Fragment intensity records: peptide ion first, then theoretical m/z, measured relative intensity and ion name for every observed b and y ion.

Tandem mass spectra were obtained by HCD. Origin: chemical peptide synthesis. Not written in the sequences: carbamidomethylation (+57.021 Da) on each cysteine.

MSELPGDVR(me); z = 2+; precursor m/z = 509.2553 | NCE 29
189.135 3 y1
219.080 11 b2
279.156 10 y5^2
288.203 35 y2
335.698 2 y6^2
348.122 28 b3
460.251 3 y4
461.206 4 b4
557.304 100 y5
670.388 15 y6
799.431 15 y7
886.463 18 y8

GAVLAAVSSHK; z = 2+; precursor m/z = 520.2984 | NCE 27
129.066 3 b2
147.113 4 y1
228.134 68 b3
284.172 4 y2
341.218 16 b4
350.193 3 y7^2
371.204 6 y3
406.735 29 y8^2
412.255 13 b5
456.269 24 y9^2
458.236 18 y4
483.293 10 b6
491.788 2 y10^2
557.304 22 y5
582.361 4 b7
628.341 56 y6
669.393 1 b8
699.378 100 y7
812.462 55 y8
893.484 1 b10
911.531 5 y9

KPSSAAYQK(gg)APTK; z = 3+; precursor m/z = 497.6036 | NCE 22
147.113 10 y1
248.160 4 y2
329.698 14 y5^2
345.213 49 y3
353.182 10 b7^2
393.727 21 y6^2
416.250 70 y4
417.211 20 b8^2
471.256 13 b5
475.259 31 y7^2
538.280 47 b9^2
542.293 100 b6
573.799 40 b10^2
633.328 3 y11^2
658.388 99 y5
672.849 18 b12^2
681.854 36 y12^2
705.357 51 b7
786.447 37 y6
833.415 24 b8
949.510 4 y7

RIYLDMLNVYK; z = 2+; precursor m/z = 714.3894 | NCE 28
147.113 38 y1
310.176 100 y2
453.249 12 b7^2
510.271 12 b8^2
559.805 12 b9^2
661.367 50 b5
767.412 25 y6
792.407 38 b6
905.491 50 b7
1019.534 100 b8
1118.603 100 b9
1281.666 50 b10